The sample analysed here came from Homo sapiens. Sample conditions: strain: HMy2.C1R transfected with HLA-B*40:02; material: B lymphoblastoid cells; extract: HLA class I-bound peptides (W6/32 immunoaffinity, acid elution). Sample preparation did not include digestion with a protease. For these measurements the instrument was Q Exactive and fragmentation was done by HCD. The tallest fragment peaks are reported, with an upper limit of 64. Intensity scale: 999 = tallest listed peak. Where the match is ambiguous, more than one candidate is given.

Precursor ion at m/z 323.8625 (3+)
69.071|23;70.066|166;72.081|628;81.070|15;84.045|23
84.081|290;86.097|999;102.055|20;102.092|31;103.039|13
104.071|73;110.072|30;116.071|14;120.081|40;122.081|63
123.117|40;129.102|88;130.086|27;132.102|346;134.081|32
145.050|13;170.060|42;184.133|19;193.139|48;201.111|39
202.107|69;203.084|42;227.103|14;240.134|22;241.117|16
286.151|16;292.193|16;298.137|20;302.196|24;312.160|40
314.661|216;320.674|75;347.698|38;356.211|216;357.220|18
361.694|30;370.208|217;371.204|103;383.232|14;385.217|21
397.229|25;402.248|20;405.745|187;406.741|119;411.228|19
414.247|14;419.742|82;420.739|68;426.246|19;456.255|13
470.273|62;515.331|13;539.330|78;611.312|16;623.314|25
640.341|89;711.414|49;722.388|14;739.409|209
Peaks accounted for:
| m/z | ion |
|---|---|
| 70.07 | P immonium |
| 72.08 | V immonium |
| 84.05 | E-H2O immonium |
| 84.08 | K-NH3 immonium |
| 86.10 | L/I immonium |
| 102.06 | E immonium |
| 132.10 | y1 |
| 227.10 | int(PE) |
| 240.13 | b2-H2O |
| 241.12 | b2-NH3 |
| 286.15 | int(ER) |
| 312.16 | b5-NH3^2+ |
| 320.67 | b5^2+ |
| 361.69 | b6-NH3^2+ |
| 370.21 | b6^2+ |
| 411.23 | b7-NH3^2+ |
| 414.25 | b3 |
| 419.74 | b7^2+ |
| 623.31 | b5-NH3 |
| 640.34 | b5 |
| 711.41 | a6 |
| 722.39 | b6-NH3 |
| 739.41 | b6 |
Best match: KERPEVVL
Confidence in the match: 0.99
Formula: C43H76N12O13
Share of listed intensity explained: 62%
Bonds covered: 4 of 7
From protein: Inositol hexakisphosphate kinase 2 (IP6K2, Q9UHH9)
Position in protein: 338-345
Order not fixed by the main ion series: K1-R3, P4-E5